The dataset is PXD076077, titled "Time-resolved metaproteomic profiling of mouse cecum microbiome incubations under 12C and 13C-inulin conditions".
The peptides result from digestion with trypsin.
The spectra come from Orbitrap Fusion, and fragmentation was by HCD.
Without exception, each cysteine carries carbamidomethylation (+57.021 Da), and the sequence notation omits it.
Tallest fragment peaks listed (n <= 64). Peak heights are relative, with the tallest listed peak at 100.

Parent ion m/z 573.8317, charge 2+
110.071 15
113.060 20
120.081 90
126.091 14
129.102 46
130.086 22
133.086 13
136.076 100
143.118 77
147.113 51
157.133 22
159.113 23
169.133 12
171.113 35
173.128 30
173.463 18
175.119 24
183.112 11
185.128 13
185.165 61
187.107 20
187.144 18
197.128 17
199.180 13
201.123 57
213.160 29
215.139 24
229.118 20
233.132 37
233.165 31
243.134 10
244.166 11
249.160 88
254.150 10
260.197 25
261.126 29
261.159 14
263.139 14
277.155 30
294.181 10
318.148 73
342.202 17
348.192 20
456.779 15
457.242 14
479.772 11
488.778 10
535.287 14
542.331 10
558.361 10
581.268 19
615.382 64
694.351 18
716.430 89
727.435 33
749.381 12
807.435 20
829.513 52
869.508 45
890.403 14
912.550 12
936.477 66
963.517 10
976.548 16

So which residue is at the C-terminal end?
Lysine, i.e. K.

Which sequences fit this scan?
GIM(+15.99)LTGGGALLK
Reliability: firm

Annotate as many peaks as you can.
y8 = 716.430, a2 = 143.118, b3 = 318.148, y7 = 615.382, y9 = 829.513, y1 = 147.113, y1-H2O = 129.102, b2 = 171.113, y2 = 260.197, y1-NH3 = 130.086, y10 = 976.548, y10-CH4SO^2+ = 456.779, y10-CH4SO = 912.550, y10-H2O^2+ = 479.772, y10^2+ = 488.778, y6 = 558.361, b3-CH4SO = 254.150

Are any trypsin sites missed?
None.

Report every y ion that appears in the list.
y1, y2, y6, y7, y8, y9 and y10.

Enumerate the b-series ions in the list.
b2 and b3.